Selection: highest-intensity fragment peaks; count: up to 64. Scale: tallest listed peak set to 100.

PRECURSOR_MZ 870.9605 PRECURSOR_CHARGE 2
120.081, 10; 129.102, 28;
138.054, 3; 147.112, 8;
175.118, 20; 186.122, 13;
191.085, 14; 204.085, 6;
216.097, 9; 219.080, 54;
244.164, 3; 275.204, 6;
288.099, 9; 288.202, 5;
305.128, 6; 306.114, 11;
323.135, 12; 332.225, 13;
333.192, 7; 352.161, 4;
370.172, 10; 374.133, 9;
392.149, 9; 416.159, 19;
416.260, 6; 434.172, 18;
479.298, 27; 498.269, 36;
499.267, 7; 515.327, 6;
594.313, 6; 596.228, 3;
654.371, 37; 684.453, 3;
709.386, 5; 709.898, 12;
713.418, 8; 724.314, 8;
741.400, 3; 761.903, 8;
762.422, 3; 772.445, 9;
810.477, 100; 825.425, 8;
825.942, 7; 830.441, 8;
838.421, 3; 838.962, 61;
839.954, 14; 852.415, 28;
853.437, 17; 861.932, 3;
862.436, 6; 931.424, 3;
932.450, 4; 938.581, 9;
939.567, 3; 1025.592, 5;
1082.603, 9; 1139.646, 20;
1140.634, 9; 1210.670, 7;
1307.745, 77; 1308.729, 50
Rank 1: M[Oxidation]ASQPAGGSKPPTVQIR [99%]
PTMs: oxidation on M1 | Error: +4.4 ppm | Explained intensity: 52% | Bond coverage: 14 of 16 | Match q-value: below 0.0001 | Order taken from the database: M1-A2, P12-T13
Peak identities: y_1 175.118; a_2 191.085; int SQ 216.097; b_2 219.080; b_3-H2O 288.099; y_2 288.202; b_3 306.114; b_4-CH4SO 370.172; b_4-H2O 416.159; y_3 416.260; b_4 434.172; y_4 515.327; y_13++ 654.371; y_14-H2O++ 709.386; y_14-NH3++ 709.898; y_6 713.418; y_15++ 761.903; y_7 810.477; prec-H2O++ 861.932; prec-NH3++ 862.436; b_10 931.424; y_8 938.581; y_9 1025.592; y_10 1082.603; y_11 1139.646; y_12 1210.670; y_13 1307.745

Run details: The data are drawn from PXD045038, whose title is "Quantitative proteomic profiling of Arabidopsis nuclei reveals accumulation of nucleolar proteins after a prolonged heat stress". The sample was taken from Arabidopsis thaliana. The sample: strain: Col-0; material: seedling nuclei; time: 15-day-old seedlings; medium: MS medium with 1% sucrose; extract: nuclear protein extract. The peptides come from proteins digested with trypsin. Acquisition was done on Q Exactive Plus.